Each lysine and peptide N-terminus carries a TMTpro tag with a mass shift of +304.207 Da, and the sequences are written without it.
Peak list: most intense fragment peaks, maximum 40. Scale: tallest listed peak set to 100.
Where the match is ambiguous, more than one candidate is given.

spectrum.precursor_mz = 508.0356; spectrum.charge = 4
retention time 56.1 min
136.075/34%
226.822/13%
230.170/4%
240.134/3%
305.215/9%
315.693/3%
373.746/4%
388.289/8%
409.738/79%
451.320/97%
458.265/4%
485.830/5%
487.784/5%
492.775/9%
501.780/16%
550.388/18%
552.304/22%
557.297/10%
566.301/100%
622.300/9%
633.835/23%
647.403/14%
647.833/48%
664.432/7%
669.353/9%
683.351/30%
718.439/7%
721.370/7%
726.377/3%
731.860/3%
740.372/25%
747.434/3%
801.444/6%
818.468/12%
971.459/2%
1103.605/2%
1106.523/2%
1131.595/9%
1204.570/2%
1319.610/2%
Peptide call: ERLDPSEYANVK - very strong
Modified residues: only the fixed ones
Elemental formula: C77[13C]14H147N19[15N]4O28
Calculated mass: 2028.1137 Da
Mass error: -0.2 ppm
Bond coverage: 8 of 11
Ion assignments:
136.075/34% (imm Y)
226.822/13% (unassigned)
230.170/4% (unassigned)
240.134/3% (unassigned)
305.215/9% (whole tag)
315.693/3% (unassigned)
373.746/4% (unassigned)
388.289/8% (unassigned)
409.738/79% (b4²⁺)
451.320/97% (y1)
458.265/4% (b5²⁺)
485.830/5% (unassigned)
487.784/5% (unassigned)
492.775/9% (b6-H2O²⁺)
501.780/16% (b6²⁺)
550.388/18% (y2)
552.304/22% (unassigned)
557.297/10% (b7-H2O²⁺)
566.301/100% (b7²⁺)
622.300/9% (unassigned)
633.835/23% (unassigned)
647.403/14% (y3-NH3)
647.833/48% (b8²⁺)
664.432/7% (y3)
669.353/9% (unassigned)
683.351/30% (b9²⁺)
718.439/7% (y4-NH3)
721.370/7% (unassigned)
726.377/3% (unassigned)
731.860/3% (b10-NH3²⁺)
740.372/25% (b10²⁺)
747.434/3% (unassigned)
801.444/6% (b4-NH3)
818.468/12% (b4)
971.459/2% (unassigned)
1103.605/2% (a7)
1106.523/2% (unassigned)
1131.595/9% (b7)
1204.570/2% (unassigned)
1319.610/2% (unassigned)

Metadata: Protein cleavage by trypsin. The data come from Orbitrap Fusion Lumos.